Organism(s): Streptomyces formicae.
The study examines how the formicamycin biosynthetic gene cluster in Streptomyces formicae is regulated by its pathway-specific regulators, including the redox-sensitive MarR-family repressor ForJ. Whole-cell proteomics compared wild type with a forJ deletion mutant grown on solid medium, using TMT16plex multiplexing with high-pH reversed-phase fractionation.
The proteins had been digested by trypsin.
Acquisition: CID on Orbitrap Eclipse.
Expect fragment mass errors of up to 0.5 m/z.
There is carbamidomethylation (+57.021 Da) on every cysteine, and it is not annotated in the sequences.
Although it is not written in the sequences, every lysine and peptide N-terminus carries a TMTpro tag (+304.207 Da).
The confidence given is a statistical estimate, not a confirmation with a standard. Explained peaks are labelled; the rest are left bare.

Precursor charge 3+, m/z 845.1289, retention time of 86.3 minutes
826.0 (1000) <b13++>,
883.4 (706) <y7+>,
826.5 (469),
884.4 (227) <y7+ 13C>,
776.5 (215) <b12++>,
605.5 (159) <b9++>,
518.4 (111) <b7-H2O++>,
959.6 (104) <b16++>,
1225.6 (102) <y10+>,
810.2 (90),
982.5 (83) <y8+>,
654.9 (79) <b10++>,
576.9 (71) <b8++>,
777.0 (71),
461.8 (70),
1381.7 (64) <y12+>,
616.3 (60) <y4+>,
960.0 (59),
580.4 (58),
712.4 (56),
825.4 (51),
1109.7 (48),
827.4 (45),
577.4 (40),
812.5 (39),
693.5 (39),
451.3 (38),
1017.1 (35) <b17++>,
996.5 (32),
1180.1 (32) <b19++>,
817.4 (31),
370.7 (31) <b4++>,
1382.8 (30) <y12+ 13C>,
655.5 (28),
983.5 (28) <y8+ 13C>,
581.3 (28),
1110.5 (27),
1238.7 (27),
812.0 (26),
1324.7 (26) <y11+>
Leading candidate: HQVALSIVGVDQVPGLDYYR, very strong
Modifications: only the fixed ones; Theoretical neutral mass: 2532.3661 Da; Mass error: -0.5 ppm; Organism: Streptomyces formicae